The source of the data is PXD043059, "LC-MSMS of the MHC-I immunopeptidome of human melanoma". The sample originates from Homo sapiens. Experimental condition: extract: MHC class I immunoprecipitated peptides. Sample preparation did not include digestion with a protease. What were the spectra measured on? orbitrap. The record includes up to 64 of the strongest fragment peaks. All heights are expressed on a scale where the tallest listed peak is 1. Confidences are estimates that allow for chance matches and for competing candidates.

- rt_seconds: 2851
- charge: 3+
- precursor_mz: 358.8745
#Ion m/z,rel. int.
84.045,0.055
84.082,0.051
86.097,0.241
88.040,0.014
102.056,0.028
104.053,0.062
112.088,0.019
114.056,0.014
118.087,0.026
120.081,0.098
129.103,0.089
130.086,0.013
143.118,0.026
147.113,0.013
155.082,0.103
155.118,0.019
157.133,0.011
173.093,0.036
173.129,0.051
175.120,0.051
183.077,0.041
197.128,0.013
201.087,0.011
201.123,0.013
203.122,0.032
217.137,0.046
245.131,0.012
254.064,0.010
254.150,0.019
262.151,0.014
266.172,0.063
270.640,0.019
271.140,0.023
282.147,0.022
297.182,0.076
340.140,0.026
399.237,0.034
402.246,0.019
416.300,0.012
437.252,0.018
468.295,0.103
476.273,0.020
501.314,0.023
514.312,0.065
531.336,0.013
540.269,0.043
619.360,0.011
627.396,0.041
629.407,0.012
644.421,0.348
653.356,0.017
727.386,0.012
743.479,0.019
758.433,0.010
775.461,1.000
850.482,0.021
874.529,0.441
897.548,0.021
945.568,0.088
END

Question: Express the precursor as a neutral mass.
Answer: The neutral mass is 1073.602 Da, from (m/z − 1.00728) × 3.

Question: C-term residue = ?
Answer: Arginine, i.e. R.

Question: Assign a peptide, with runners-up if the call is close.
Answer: EAVMILRSR (99%)

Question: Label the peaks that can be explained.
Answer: 84.045 immonium E-H2O; 86.097 immonium L/I; 102.056 a(1); 104.053 immonium M; 112.088 immonium R-NH3; 173.093 a(2); 175.120 y(1); 183.077 b(2)-H2O; 201.087 b(2); 217.137 internal MI-CO; 245.131 internal MI; 262.151 y(2); 266.172 y(4)^2; 282.147 b(3)-H2O; 514.312 y(4)-NH3; 531.336 y(4); 627.396 y(5)-NH3; 644.421 y(5); 758.433 y(6)-NH3; 775.461 y(6); 874.529 y(7); 945.568 y(8)

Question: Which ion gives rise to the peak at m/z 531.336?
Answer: m/z 531.336 is labelled y(4), which refers to the last 4 residues (LRSR), charge 1+.

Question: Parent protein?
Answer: Pre-B-cell leukemia transcription factor 1 (PBX1, P40424), residues 221 to 229; number of other genes with the same peptide: 2.